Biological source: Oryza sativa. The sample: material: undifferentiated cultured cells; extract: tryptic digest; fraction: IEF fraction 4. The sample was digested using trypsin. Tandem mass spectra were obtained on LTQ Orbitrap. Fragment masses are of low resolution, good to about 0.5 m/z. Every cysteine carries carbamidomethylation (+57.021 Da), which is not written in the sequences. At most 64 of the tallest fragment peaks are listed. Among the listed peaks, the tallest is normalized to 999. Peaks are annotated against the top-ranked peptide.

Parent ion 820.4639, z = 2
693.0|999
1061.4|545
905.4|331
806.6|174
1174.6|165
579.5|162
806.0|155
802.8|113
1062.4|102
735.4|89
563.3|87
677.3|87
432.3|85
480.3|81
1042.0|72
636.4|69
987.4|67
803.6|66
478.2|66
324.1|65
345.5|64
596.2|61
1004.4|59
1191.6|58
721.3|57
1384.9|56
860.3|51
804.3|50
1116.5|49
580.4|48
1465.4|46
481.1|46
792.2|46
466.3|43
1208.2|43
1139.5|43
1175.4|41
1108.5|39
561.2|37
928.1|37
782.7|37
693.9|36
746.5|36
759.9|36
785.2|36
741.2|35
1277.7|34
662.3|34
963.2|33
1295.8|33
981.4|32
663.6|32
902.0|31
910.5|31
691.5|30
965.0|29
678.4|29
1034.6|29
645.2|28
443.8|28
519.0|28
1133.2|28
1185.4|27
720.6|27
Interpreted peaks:
432.3	y4
563.3	y5 +M
677.3	y6 +N
905.4	y8 +VE
1004.4	y9 +V
1061.4	y10 +G
1174.6	y11 +L
1384.9	y13 +PI
693.0	y13(2+)
466.3	b5
579.5	b6 +L
636.4	b7 +G
735.4	b8 +V
1295.8	b13
987.4	y9-NH3
1191.6	b12-NH3
1277.7	b13-H2O
806.6	a9 or y7
580.4	b6 M+1
678.4	y6 M+1
1062.4	y10 M+1
1175.4	y11 M+1
Peptide: VGVPILGVVENMSGLR [99%]
Mods: none
Calculated monoisotopic mass: 1638.9127 Da
Intensity explained: 63%
Bond coverage: 9 of 15
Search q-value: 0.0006
From protein: Cytosolic Fe-S cluster assembly factor NBP35 (NBP35, Q6K5H0)
Taxon: Oryza sativa